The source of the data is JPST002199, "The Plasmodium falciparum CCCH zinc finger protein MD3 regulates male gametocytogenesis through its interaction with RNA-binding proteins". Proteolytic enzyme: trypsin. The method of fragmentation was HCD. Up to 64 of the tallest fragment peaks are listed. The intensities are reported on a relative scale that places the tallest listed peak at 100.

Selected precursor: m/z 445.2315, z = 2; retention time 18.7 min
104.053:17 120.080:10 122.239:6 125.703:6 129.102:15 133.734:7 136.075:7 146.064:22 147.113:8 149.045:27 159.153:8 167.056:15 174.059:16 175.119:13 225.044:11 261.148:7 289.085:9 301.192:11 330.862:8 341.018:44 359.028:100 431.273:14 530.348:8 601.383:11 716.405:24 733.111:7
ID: (ac)-MDAVQKR
Posterior probability: 99%
Other possibilities: none
Mods: acetylation on the N-terminus
Bonds covered: 5 of 6
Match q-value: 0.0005
Residues whose order the peaks leave open: Q5-K6
Matched peaks: 104.053 (immonium M), 146.064 (a1), 174.059 (b1), 175.119 (y1), 289.085 (b2), 301.192 (y5^2), 431.273 (y3), 530.348 (y4), 601.383 (y5), 716.405 (y6)